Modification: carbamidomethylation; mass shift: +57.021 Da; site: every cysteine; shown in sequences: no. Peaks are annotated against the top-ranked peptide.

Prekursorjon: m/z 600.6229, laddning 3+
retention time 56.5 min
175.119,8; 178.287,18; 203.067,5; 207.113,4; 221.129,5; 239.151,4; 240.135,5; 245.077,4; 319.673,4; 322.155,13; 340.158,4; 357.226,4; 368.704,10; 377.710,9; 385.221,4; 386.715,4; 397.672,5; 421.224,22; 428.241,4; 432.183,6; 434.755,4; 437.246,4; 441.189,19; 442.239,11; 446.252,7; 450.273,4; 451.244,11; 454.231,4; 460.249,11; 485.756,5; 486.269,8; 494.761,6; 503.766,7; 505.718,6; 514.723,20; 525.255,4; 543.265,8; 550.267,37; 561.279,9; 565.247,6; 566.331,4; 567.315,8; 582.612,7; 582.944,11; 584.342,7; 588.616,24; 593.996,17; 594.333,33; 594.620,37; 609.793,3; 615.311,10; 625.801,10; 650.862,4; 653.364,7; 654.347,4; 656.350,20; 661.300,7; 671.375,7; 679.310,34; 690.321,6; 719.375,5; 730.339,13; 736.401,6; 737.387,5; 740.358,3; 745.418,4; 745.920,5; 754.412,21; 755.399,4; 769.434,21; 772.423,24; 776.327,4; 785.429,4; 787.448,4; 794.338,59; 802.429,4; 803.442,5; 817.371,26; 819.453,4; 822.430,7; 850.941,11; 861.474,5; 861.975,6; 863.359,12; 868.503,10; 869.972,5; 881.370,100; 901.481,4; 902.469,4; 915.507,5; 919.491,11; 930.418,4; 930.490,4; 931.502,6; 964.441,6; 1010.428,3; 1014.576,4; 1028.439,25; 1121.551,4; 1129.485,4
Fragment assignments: y7 at 881.370 | y6 at 794.338 | p-H2O^3 at 594.620 | y4 at 550.267 | y5 at 679.310 | y7-CH4SO at 817.371 | y8 at 1028.439 | b7 at 772.423 | y3 at 421.224 | b7-H2O at 754.412 | y8^2 at 514.723 | y7^2 at 441.189 | y2 at 322.155 | y6-CH4SO at 730.339 | y7-H2O at 863.359 | b8-H2O^2 at 451.244 | b8^2 at 460.249 | b8 at 919.491 | y5-CH4SO at 615.311 | b11^2 at 625.801 | b7-H2O^2 at 377.710 | b10^2 at 561.279 | y1 at 175.119 | y4-CH4SO at 486.269 | b5-NH3 at 567.315 | b6-H2O at 653.364 | b9^2 at 503.766 | b6 at 671.375 | y5-H2O at 661.300 | b5 at 584.342 | y9^2 at 565.247 | b12^2 at 690.321 | y8-H2O^2 at 505.718 | b9-H2O^2 at 494.761 | y8-CH4SO at 964.441 | y7-H2O^2 at 432.183 | int SD at 203.067 | b2-NH3 at 240.135 | y6^2 at 397.672 | b2-H2O at 239.151 | y3-CH4SO at 357.226 | b4-NH3 at 454.231 | b5-H2O at 566.331 | b7-NH3 at 755.399 | b6-NH3 at 654.347 | b8-H2O at 901.481 | b7^2 at 386.715 | y6-H2O at 776.327 | int DE at 245.077 | b8-NH3 at 902.469 | y9 at 1129.485 | y5^2 at 340.158 | b10 at 1121.551 | y8-H2O at 1010.428
Rank 1: QKVDLSTFSDEEVM(+15.99)R (very high, 99%)
Mods: oxidation on M14; Chemical formula: C75H122N20O29S; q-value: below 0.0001; Protein match: DNA-directed RNA polymerase subunit beta (rpoB, P0A8V4); Residues: 1157-1171

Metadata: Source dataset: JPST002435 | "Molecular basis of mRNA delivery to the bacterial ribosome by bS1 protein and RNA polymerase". Species sampled: Escherichia coli. Experimental condition: fraction: peptide SEC fraction 10. Cleavage enzyme: trypsin. Data were collected with HCD fragmentation on Orbitrap Fusion Lumos.